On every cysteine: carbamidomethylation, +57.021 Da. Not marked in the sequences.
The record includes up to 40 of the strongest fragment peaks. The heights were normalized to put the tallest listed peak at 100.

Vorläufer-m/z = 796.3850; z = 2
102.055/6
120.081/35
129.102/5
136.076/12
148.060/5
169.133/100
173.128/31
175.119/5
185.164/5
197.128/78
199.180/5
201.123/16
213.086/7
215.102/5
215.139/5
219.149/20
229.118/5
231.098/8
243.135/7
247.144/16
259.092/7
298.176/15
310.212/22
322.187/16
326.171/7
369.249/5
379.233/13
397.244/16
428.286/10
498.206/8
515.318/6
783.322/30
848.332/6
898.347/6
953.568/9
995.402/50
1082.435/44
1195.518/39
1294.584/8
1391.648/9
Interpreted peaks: y2 at 322.187, y5 at 783.322, y6 at 898.347, y7 at 995.402, y7++ at 498.206, y8 at 1082.435, y9 at 1195.518, y10 at 1294.584, y11 at 1391.648, b2 at 201.123, b3 at 298.176, b4 at 397.244, b4-H2O at 379.233, a2 at 173.128, a4 at 369.249, int. PV-CO at 169.133, int. PV at 197.128, int. PD at 213.086, int. LPV at 310.212, Imm-F at 120.081
Plausible peptides: {"SLPVLSPDWCDRF": "99%"}
PTMs: only the fixed ones; Theoretical neutral mass: 1590.7501 Da; Precursor error: +3.4 ppm; Matched intensity: 78%; Bonds covered: 8 of 12; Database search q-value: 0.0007; Measured neutral mass: 1590.755 Da

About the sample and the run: This sample is of Synechococcus elongatus PCC 7942 = FACHB-805 origin. The study examines how thylakoid membranes and photosynthetic complexes are formed in the cyanobacterium Synechococcus elongatus PCC 7942. Thylakoid biogenesis was modulated by light: cultures were grown 14 days under growth light or high light, then the high-light culture was moved to low light for 5 days. Thylakoid membrane proteomes were compared across these stages by label-free quantification. The sample: strain: PCC 7942; material: isolated thylakoid membranes; genotype: wild type; medium: BG11; treatment: growth light (40 µmol photons m-2 s-1); time: 14 days. Protease used: trypsin. MS instrument: Q Exactive.